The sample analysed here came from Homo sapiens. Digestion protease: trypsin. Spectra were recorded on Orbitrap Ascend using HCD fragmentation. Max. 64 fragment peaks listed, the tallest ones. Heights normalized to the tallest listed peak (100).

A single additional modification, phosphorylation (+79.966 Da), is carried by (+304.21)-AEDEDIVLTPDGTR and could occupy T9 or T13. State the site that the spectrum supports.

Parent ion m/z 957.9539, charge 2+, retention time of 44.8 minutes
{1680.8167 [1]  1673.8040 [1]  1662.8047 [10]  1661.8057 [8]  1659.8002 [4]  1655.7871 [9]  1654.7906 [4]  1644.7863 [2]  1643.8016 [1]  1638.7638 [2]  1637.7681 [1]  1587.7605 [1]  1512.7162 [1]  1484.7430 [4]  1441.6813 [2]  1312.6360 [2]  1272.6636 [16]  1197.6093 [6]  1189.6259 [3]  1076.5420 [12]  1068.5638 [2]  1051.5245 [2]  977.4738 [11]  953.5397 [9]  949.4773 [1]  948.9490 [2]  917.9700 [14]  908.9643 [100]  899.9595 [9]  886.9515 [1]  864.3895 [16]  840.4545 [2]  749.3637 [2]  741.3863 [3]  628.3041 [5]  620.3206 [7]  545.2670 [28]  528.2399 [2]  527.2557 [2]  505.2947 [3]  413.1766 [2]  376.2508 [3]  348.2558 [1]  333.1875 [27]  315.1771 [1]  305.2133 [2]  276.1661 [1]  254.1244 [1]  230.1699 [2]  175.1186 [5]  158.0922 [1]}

The fragment evidence, y2 at 276.1661, y3 at 333.1875 and y5 at 545.2670, agrees with T9 but not with T13. T9 is the modified position, so the peptide reads (+304.21)-AEDEDIVLT(+79.97)PDGTR.

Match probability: 99%
Ion assignments: y1-NH3 = 158.0922, y1 = 175.1186, y2 = 276.1661, whole tag = 305.2133, y3-H2O = 315.1771, y3 = 333.1875, a1 = 348.2558, b1 = 376.2508, b2 = 505.2947, y5-H2O = 527.2557, y5-NH3 = 528.2399, y5 = 545.2670, b3 = 620.3206, y6-H3PO4 = 628.3041, y7-H3PO4 = 741.3863, b4 = 749.3637, y8-H3PO4 = 840.4545, b5 = 864.3895, prec-H3PO4++ = 908.9643, prec-H2O++ = 948.9490, a6 = 949.4773, y9-H3PO4 = 953.5397, b6 = 977.4738, y9 = 1051.5245, y10-H3PO4 = 1068.5638, b7 = 1076.5420, b8 = 1189.6259, y11-H3PO4 = 1197.6093, b9-H3PO4 = 1272.6636, y12-H3PO4 = 1312.6360, y13-H3PO4 = 1441.6813, b11-H3PO4 = 1484.7430